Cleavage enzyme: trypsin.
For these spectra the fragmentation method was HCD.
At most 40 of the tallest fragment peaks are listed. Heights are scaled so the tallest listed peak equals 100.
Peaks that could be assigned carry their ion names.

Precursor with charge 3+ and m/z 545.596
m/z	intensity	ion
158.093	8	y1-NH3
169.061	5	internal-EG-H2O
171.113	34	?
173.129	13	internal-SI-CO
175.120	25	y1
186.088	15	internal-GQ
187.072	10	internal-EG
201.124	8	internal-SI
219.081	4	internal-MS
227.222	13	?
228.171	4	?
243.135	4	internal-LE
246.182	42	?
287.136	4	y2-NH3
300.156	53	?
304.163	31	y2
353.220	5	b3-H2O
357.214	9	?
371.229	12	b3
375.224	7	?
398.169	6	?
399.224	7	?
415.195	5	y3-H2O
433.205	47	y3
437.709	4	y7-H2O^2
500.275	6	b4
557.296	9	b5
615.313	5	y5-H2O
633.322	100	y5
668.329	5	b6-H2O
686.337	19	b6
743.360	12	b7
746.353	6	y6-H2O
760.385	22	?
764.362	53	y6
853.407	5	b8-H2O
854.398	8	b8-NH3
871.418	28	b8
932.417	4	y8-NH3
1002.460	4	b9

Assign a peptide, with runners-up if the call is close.
KLEEGEGQMSIEER
Confidence: firm
Next best: none